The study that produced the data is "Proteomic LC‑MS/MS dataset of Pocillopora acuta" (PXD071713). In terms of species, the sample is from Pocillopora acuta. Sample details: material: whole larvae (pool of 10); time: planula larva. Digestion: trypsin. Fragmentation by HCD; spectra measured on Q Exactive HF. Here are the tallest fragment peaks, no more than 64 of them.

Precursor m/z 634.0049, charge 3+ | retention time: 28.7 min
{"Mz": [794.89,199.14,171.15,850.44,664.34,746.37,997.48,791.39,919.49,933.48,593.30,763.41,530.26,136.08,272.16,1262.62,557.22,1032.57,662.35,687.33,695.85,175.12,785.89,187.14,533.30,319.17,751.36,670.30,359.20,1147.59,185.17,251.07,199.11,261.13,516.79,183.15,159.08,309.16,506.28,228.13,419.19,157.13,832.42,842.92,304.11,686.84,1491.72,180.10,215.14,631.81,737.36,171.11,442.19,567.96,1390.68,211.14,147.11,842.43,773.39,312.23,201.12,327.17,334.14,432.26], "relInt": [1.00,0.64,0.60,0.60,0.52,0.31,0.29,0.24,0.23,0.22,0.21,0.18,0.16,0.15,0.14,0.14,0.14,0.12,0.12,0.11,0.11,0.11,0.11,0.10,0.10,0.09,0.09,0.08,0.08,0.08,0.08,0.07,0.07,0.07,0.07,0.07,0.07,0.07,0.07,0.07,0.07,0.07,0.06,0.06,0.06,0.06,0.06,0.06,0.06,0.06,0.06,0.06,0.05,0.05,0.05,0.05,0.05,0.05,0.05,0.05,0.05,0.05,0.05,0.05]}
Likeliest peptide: VVLPTQDDIKEETIGSR (confidence 0.99)
Molecular formula: C81H138N22O30
Matched intensity: 62%
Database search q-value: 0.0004
Neutral mass: 1898.993 Da
Peak annotations:
171.11 IG internal
171.15 a2
175.12 y1
183.15 LP-CO internal
187.14 TI-CO internal
199.11 PT internal
199.14 b2
211.14 LP internal
215.14 TI internal
309.16 PTQ-H2O internal
312.23 b3
319.17 y3
327.17 PTQ internal
432.26 y4
442.19 PTQD internal
516.79 y9(2+)
530.26 y14(3+)
533.30 y5
557.22 PTQDD internal
567.96 y15(3+)
631.81 y11(2+)
662.35 y6
670.30 PTQDDI internal
686.84 y12-H2O(2+)
687.33 y12-NH3(2+)
695.85 y12(2+)
737.36 y13-H2O(2+)
746.37 y13(2+)
785.89 y14-H2O(2+)
791.39 y7
794.89 y14(2+)
842.43 y15-H2O(2+)
842.92 y15-NH3(2+)
919.49 y8
1032.57 y9
1147.59 y10
1262.62 y11
1390.68 y12
1491.72 y13
Another precursor seems to contribute: SAIM[+15.9949]SVASFSPR [z=2] - b2 159.08, b3 272.16, y3 359.20, y5 593.30, y6 664.34, y7 763.41, y8 850.44, y9 997.48